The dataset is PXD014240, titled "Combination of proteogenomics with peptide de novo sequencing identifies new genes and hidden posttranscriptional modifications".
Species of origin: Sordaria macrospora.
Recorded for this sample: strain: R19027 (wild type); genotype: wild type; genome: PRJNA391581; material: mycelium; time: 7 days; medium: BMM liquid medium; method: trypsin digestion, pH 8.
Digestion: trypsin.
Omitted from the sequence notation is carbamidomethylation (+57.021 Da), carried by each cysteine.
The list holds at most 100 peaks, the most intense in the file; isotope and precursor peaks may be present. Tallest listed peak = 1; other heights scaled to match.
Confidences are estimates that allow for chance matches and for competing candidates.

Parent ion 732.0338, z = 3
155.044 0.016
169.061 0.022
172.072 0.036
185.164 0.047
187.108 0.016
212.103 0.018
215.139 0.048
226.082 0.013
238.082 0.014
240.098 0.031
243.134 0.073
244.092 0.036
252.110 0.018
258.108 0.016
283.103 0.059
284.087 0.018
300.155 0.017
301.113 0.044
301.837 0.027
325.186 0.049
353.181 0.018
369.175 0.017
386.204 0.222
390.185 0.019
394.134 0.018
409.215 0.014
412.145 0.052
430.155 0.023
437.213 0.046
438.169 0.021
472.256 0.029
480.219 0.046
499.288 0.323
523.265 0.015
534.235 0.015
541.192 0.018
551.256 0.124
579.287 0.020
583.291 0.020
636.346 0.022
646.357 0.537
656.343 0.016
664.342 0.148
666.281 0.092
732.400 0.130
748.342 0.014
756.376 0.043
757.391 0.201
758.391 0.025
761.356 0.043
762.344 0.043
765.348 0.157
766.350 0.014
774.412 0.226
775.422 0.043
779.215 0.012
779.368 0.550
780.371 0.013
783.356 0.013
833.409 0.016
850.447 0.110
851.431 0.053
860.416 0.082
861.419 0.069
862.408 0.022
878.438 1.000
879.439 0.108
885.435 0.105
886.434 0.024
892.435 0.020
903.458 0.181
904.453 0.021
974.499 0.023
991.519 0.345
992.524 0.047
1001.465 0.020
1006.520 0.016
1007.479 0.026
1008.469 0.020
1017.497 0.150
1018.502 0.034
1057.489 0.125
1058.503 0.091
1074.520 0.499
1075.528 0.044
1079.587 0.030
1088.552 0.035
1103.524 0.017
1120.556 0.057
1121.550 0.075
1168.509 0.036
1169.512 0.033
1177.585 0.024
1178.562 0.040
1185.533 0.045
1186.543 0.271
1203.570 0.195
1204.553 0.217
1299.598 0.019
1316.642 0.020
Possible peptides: {"LGEHNIDVLEGNEQFIN[Ammonia-loss]AAK": 0.70}
Precursor neutral mass: 2193.080 Da
Peaks accounted for: 169.061 internal N[Ammonia-loss]A | 172.072 internal GN | 215.139 internal LE-CO | 226.082 internal NE-H2O | 240.098 internal N[Ammonia-loss]AA | 243.134 internal LE | 244.092 internal NE | 252.110 internal HN | 258.108 internal EQ | 283.103 internal EGN-H2O | 300.155 b3 | 301.113 internal EGN | 353.181 internal IN[Ammonia-loss]AA | 369.175 y4-NH3 | 386.204 y4 | 390.185 b7²⁺ | 409.215 a4 | 430.155 internal EGNE | 437.213 b4 | 438.169 internal GEHN | 480.219 internal HNID | 499.288 y5 | 523.265 a5 | 534.235 b5-NH3 | 551.256 b5 | 636.346 a6 | 646.357 y6 | 664.342 b6 | 757.391 y7-NH3 | 758.391 y7-NH3 M+1 | 761.356 b7-H2O | 762.344 b7-NH3 | 774.412 y7 | 779.368 b7 | 780.371 b7 M+1 | 860.416 b8-H2O | 861.419 b8-H2O M+1 | 878.438 b8 | 879.439 b8 M+1 | 885.435 y8-H2O | 886.434 y8-H2O M+1 | 903.458 y8 | 904.453 y8 M+1 | 974.499 b9-NH3 | 991.519 b9 | 992.524 b9 M+1 | 1017.497 y9 | 1018.502 y9 M+1 | 1057.489 y10-NH3 | 1074.520 y10 | 1075.528 y10 M+1 | 1103.524 b10-NH3 | 1120.556 b10 | 1121.550 b10 M+1 | 1177.585 b11 | 1186.543 y11-NH3 | 1203.570 y11 | 1316.642 y12